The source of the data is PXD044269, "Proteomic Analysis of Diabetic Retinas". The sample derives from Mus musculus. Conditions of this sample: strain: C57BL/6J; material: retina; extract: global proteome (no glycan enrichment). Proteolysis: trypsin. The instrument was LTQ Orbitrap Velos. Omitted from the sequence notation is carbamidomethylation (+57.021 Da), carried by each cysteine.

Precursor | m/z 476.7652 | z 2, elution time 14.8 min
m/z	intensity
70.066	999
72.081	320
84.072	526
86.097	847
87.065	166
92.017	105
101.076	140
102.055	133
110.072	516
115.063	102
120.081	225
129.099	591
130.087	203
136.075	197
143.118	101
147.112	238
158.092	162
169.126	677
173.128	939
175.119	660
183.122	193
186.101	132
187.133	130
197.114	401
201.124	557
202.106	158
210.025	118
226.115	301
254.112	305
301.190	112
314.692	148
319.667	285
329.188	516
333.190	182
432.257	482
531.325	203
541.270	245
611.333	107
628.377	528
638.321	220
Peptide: [-17.0265]-QAAAPVVSAR (0.99)
Monoisotopic mass: 951.5138 Da
Explained intensity: 33%
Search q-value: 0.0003
Source protein: WD repeat-containing protein 7 (Wdr7, Q920I9)
Residues: 949-958
Neutral mass: 951.516 Da
Fragment annotation:
70.066	999	P immonium
72.081	320	V immonium
84.072	526	none
86.097	847	none
87.065	166	none
92.017	105	none
101.076	140	none
102.055	133	none
110.072	516	none
115.063	102	none
120.081	225	none
129.099	591	none
130.087	203	none
136.075	197	none
143.118	101	none
147.112	238	none
158.092	162	y1-NH3
169.126	677	none
173.128	939	none
175.119	660	y1
183.122	193	none
186.101	132	none
187.133	130	none
197.114	401	none
201.124	557	none
202.106	158	none
210.025	118	none
226.115	301	a3
254.112	305	b3
301.190	112	none
314.692	148	y6^2+
319.667	285	none
329.188	516	none
333.190	182	y3
432.257	482	y4
531.325	203	y5
541.270	245	none
611.333	107	none
628.377	528	y6
638.321	220	none